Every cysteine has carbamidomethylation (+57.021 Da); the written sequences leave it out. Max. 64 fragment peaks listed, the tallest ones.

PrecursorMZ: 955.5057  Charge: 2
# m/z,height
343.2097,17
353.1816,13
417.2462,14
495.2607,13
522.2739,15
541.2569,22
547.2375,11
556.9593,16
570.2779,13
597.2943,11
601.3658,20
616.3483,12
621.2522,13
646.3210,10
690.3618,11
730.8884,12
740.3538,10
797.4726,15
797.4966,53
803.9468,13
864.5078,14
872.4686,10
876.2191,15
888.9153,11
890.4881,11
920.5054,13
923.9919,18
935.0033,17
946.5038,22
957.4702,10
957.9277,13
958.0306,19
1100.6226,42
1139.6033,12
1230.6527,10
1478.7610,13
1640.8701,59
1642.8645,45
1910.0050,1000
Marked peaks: 417.2462 -> y3 +ELR, 601.3658 -> y5 +LA, 797.4966 -> y7 +PV, 1100.6226 -> y10 +MAT, 1640.8701 -> y16, 946.5038 -> precursor-18(2+), 1910.0050 -> precursor
Putative peptide: APTPTAAAEMATPVLAELR
Match probability: 90%
Alternatives: nothing close
Modified residues: none
Elemental formula: C83H140N22O27S
Calculated mass: 1908.9979 Da
Mass error: -0.6 ppm
Share of listed intensity explained: 72%
Bond coverage: 5 of 18
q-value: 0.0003
Neutral mass: 1908.997 Da

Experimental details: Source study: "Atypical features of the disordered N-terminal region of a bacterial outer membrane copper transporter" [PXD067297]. The sample analysed here came from Caulobacter vibrioides NA1000. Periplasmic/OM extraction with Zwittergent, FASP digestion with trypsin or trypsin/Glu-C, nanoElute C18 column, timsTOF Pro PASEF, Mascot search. Recorded for this sample: strain: NA1000; medium: PYE. The protease used was trypsin. Instrument | timsTOF Pro.